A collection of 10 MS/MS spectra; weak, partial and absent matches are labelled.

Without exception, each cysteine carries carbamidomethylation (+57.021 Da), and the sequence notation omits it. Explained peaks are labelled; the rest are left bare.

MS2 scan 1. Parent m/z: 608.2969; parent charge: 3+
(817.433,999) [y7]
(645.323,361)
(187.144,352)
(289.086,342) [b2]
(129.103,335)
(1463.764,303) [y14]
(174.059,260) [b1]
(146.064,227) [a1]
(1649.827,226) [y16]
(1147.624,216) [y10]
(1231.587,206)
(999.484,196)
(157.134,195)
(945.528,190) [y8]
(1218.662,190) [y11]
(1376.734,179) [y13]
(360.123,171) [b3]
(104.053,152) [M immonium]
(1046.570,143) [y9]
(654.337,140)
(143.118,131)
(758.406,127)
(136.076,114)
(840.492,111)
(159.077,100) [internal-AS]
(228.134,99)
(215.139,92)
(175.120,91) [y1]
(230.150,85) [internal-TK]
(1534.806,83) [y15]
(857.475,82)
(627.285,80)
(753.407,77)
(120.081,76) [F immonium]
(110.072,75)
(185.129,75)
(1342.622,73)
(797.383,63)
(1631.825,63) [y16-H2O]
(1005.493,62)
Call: [Acetyl]-MDASSAATTKPFQGNVR (prob. 0.99)

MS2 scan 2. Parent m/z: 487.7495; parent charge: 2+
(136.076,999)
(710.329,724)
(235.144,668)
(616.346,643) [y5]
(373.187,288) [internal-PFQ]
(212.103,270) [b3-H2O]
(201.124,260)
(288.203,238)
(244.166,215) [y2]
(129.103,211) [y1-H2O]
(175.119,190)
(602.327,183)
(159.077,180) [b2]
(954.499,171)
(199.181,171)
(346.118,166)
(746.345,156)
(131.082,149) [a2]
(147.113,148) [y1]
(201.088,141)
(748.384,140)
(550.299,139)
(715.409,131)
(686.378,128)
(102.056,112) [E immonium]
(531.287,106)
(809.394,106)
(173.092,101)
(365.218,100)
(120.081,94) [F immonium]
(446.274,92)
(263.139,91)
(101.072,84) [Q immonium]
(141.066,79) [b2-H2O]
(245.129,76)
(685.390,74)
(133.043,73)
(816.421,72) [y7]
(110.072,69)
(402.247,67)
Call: ASAEPFQPK (prob. 0.98)

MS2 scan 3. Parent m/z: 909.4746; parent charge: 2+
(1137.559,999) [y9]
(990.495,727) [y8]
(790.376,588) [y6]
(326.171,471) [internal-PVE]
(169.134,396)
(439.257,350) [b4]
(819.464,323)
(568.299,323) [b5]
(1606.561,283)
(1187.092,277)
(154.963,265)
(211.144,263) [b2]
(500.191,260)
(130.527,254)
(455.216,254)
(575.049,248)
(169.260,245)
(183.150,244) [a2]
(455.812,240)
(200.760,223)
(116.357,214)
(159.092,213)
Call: IPVEELFTVLMNEQR (prob. 0.90)

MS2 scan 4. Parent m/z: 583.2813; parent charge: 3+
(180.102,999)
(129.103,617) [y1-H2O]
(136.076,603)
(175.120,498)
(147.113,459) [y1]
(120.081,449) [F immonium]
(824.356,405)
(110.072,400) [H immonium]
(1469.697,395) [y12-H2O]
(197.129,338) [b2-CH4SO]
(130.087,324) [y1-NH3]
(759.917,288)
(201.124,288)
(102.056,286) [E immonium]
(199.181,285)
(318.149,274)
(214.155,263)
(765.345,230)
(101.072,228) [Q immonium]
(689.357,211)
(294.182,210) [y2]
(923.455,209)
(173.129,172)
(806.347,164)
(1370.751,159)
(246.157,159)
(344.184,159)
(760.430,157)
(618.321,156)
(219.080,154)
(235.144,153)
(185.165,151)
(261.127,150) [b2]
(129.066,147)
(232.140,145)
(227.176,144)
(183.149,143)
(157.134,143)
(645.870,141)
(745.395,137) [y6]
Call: LM[Oxidation]QIENEENHSLFK (prob. 0.90)

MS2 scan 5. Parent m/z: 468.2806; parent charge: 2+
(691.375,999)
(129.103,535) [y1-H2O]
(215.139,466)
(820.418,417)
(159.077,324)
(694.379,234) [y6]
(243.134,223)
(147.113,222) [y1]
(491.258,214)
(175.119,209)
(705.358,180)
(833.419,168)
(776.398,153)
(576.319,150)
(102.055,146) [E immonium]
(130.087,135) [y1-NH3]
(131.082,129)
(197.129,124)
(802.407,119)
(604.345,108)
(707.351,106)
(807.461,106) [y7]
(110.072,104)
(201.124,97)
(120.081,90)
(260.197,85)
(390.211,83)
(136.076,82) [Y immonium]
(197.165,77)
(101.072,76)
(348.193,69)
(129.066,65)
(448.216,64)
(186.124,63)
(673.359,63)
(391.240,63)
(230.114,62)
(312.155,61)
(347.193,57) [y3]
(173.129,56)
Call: KIYALAEK (prob. 0.90)

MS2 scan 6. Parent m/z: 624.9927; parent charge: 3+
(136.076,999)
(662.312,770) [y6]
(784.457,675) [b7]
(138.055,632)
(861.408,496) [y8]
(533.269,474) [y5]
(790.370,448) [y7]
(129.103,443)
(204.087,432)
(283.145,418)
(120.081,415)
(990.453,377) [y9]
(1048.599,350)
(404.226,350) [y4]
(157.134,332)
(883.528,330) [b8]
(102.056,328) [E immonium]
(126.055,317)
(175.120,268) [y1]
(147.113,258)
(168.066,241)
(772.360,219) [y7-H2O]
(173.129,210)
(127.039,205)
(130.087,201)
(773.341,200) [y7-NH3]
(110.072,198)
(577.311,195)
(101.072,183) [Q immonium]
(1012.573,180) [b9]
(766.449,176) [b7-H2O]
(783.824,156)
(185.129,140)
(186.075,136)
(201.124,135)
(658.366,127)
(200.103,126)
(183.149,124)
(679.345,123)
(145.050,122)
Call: KQLLETAVEAQEESAAR (prob. 0.99)

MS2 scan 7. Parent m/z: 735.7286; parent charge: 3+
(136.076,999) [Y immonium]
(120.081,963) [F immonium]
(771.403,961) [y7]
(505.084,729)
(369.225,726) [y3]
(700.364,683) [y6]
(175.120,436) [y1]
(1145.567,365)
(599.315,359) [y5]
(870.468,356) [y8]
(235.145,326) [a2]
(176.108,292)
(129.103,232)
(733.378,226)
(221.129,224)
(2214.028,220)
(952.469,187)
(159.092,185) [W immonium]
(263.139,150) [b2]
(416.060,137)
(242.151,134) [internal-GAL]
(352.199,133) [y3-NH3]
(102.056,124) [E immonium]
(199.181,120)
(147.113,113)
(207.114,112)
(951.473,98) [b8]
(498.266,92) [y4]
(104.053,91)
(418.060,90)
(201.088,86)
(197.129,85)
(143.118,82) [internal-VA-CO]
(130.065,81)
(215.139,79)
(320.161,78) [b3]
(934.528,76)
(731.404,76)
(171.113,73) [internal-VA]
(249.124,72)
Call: VYGALFWNLSALVATTEPPR (prob. 0.99)

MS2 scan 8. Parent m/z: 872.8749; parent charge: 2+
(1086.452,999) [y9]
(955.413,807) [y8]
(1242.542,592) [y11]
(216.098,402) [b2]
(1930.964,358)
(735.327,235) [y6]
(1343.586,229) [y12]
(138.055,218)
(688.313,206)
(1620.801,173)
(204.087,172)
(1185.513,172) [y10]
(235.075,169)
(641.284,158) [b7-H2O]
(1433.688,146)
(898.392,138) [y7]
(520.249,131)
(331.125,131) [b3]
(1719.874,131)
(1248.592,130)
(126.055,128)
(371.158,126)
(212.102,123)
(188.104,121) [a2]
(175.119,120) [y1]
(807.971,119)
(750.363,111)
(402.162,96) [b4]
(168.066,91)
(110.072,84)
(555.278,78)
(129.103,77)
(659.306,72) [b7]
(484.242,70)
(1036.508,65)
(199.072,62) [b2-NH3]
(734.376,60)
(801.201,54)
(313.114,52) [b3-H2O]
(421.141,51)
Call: NTDATGVMGYSEENTR (prob. 0.99)

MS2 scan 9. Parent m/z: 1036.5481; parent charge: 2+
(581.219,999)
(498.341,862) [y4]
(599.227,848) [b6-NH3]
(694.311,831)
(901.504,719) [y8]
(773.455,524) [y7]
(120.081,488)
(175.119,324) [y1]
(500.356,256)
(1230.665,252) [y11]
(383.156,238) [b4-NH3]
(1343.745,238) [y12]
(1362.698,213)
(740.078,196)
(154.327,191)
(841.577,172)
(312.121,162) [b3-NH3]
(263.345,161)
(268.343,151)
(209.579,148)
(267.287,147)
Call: QEAADTLLDTLQTSSPIIR (prob. 0.90)

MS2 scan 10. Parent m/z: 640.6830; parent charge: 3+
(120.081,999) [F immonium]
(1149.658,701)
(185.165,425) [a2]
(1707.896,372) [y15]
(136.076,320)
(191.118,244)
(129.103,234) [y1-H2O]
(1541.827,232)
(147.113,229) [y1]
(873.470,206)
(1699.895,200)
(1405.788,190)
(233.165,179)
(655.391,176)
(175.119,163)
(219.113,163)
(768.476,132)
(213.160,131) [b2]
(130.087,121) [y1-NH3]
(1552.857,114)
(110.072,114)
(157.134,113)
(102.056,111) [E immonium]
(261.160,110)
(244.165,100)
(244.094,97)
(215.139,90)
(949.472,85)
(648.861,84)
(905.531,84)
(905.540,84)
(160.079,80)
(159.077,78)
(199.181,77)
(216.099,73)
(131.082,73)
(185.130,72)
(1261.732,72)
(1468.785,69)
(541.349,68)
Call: LVNEFTDEKESLLAALK (prob. 0.60)

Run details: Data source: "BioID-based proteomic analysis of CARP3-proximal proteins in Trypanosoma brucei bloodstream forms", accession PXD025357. Origin (species): Trypanosoma brucei. Protein digestion was performed with trypsin. MS/MS acquired on Q Exactive. The software merged each recognised isotope cluster into one peak at charge 1.